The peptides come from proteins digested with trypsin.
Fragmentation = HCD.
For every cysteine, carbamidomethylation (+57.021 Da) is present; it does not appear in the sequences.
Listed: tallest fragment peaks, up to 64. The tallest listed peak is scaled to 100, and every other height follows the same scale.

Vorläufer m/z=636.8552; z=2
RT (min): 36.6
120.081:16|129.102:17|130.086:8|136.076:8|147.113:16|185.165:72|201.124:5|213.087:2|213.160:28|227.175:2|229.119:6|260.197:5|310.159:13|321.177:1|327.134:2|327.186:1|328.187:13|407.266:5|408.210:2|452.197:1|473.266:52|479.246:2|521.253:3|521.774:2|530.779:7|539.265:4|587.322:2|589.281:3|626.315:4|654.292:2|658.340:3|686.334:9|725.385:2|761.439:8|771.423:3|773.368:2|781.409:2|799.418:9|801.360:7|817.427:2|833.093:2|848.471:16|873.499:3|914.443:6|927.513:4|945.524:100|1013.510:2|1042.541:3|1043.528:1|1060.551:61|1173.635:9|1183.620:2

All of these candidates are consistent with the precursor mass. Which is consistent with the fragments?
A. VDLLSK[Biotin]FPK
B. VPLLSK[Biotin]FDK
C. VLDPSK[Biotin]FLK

Best fit: C

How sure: highly likely, 90%
Marked peaks: 945.524 -> y6, 185.165 -> a2, 1060.551 -> y7, 473.266 -> y6++, 213.160 -> b2, 129.102 -> y1-H2O, 120.081 -> imm. F, 848.471 -> y5, 147.113 -> y1, 328.187 -> b3, 686.334 -> internal PSK[Biotin]F, 1173.635 -> y8, 799.418 -> internal PSK[Biotin]FL, 761.439 -> y4, 130.086 -> y1-NH3, 530.779 -> y7++, 229.119 -> internal LD, 407.266 -> y3, 201.124 -> internal LD-CO, 260.197 -> y2, 539.265 -> internal PSK[Biotin], 927.513 -> y6-H2O, 521.253 -> internal PSK[Biotin]-H2O, 1042.541 -> y7-H2O, 589.281 -> internal SK[Biotin]F, 213.087 -> internal DP, 654.292 -> internal DPSK[Biotin], 587.322 -> y8++, 521.774 -> y7-H2O++, 1013.510 -> b7, 1043.528 -> y7-NH3